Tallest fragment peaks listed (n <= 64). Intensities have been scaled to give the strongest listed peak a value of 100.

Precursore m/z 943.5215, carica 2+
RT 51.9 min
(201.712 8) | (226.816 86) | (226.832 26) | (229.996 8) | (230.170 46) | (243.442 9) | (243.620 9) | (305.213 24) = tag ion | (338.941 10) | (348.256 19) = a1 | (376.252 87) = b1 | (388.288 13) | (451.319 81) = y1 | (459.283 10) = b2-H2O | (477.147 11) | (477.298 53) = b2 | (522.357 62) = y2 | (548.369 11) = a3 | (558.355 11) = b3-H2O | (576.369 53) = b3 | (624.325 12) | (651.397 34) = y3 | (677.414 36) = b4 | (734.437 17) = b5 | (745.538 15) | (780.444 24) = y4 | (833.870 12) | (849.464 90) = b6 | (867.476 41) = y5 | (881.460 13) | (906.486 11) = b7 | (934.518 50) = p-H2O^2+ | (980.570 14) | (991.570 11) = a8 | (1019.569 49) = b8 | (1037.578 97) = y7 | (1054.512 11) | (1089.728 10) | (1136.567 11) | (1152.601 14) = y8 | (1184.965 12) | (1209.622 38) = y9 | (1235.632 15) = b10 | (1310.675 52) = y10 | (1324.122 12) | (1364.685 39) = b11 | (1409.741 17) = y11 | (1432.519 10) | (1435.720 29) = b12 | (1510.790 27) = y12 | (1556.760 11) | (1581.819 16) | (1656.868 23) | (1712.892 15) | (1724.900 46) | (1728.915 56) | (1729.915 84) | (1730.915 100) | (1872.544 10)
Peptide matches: {"[+304.2071]-ATVTGDGLSQ[+0.9840]EAK[+304.2071]": "very high"}
Mods: a TMTpro tag on the N-terminus, deamidation on Q10 and a TMTpro tag on K13; Formula: C68[13C]14H138N16[15N]4O29; Monoisotopic mass: 1885.0290 Da; Error: -0.3 ppm; Share of listed intensity explained: 61%; Bond coverage: 12 of 12; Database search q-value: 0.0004; Precursor neutral mass: 1885.028 Da; Order not fixed by the main ion series: none

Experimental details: Enzyme: trypsin. For these measurements the instrument was Orbitrap Fusion Lumos.